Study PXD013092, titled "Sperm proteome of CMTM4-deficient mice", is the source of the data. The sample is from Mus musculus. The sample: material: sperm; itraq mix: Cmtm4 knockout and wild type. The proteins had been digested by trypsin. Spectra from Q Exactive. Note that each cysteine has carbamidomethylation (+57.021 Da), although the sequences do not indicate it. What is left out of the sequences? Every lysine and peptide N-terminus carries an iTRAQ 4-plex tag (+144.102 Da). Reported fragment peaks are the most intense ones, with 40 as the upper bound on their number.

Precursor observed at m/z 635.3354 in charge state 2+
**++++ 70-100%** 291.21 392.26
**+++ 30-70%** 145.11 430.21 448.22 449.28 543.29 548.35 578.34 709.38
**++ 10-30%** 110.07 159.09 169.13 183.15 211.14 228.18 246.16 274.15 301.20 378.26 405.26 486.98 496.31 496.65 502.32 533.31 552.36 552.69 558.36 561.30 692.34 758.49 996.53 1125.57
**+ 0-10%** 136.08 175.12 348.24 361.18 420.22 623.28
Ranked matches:
#1 ESSIMWTK - 90%
Modifications: only the fixed ones
Formula: C51[13C]6H92N12[15N]2O16S
Precursor error: -9.1 ppm
Intensity explained: 59%
Backbone bonds with an ion: 7 of 7
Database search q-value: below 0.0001
Measured neutral mass: 1268.656 Da
Interpreted peaks: 291.21 -> y1; 392.26 -> y2; 578.34 -> y3; 145.11 -> tag ion; 448.22 -> b3; 709.38 -> y4; 430.21 -> b3-H2O; 543.29 -> b4-H2O; 561.30 -> b4; 274.15 -> b1; 246.16 -> a1; 692.34 -> b5; 533.31 -> a4; 996.53 -> y7; 159.09 -> imm. W; 420.22 -> a3; 361.18 -> b2